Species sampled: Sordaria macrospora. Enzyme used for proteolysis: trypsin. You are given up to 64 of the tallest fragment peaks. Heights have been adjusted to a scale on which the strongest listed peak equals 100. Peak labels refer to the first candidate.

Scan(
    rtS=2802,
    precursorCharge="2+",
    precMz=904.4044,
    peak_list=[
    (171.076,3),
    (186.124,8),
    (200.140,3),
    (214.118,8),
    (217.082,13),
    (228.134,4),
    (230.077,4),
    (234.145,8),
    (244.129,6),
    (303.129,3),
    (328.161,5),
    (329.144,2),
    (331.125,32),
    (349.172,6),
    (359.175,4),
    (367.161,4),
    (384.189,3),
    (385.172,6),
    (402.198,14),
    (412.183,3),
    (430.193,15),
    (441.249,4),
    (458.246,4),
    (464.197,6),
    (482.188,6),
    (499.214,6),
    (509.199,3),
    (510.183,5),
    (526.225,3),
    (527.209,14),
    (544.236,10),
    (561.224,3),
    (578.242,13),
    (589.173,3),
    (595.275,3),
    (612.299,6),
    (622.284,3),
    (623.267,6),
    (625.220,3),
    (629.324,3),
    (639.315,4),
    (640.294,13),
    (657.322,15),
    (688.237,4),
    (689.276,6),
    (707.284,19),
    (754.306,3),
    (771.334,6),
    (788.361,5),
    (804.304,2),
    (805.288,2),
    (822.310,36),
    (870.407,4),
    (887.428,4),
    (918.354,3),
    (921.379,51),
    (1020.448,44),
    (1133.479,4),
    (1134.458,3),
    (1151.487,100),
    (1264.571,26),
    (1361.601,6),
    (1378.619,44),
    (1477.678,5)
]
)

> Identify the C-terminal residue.
Lysine (K)

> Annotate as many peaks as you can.
ion	m/z
y_2	234.145
y_3	349.172
y_4	464.197
y_5	578.242
y_6	707.284
y_7	822.310
y_8	921.379
y_9	1020.448
y_10	1151.487
y_11	1264.571
y_12	1378.619
y_13	1477.678
b_2	217.082
b_3	331.125
b_4	430.193
b_5	544.236
b_6	657.322
b_7	788.361
b_8	887.428
y_6-H2O	689.276
y_7-H2O	804.304
y_7-NH3	805.288
y_10-H2O	1133.479
y_10-NH3	1134.458
b_4-H2O	412.183
b_5-H2O	526.225
b_5-NH3	527.209
b_6-H2O	639.315
b_6-NH3	640.294
b_7-NH3	771.334
b_8-NH3	870.407
a_3	303.129
a_4	402.198
a_6	629.324
internal-NV-CO	186.124
internal-NI-CO	200.140
internal-NV	214.118
internal-NI	228.134
internal-DN	230.077
internal-NVN	328.161
internal-DNV	329.144
internal-NIM	359.175
internal-VNIM	458.246

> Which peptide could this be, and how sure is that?
TDNVNIMVVDENDDSK
Est. probability: 0.99
Other contenders: none close

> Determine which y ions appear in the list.
y2, y3, y4, y5, y6, y7, y8, y9, y10, y11, y12 and y13.